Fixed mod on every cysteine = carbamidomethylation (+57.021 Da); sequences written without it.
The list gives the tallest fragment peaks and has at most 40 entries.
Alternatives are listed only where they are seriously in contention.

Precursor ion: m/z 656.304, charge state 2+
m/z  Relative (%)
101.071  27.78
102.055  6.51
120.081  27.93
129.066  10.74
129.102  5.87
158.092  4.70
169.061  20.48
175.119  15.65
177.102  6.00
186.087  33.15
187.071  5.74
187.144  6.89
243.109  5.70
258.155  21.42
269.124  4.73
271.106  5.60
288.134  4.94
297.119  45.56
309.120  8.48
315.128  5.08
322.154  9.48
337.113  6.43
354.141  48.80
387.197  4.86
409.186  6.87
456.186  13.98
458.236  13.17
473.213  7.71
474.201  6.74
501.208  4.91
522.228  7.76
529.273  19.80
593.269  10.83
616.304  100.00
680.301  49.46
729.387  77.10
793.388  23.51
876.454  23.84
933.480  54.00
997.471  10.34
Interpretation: EGQGFISAAEM(ox)R, very strong, 99%
Elemental formula: C54H86N16O20S
Monoisotopic mass: 1310.5925 Da
Share of listed intensity explained: 83%
Backbone bonds with an ion: 8 of 11
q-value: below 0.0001
Residues whose order the peaks leave open: E1-G2, G4-F5, A9-E10
Marked peaks:
ion	m/z
imm(Q)	101.071
a1+	102.055
imm(F)	120.081
y1-NH3+	158.092
b2-H2O+	169.061
y1+	175.119
b2+	187.071
int(GQG)	243.109
y2-CH4SO+	258.155
b3-H2O+	297.119
b3+	315.128
y2+	322.154
b4-H2O+	354.141
y3-CH4SO+	387.197
y4-CH4SO+	458.236
b5-H2O+	501.208
y4+	522.228
y5-CH4SO+	529.273
y5+	593.269
y6-CH4SO+	616.304
y6+	680.301
y7-CH4SO+	729.387
y7+	793.388
y8-CH4SO+	876.454
y9-CH4SO+	933.480
y9+	997.471

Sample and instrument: Source organism: Schistosoma mansoni. Recorded for this sample: material: male posterior third (back end); time: adult, 45 days after mouse infection; sex: male. Protein digestion was performed with trypsin.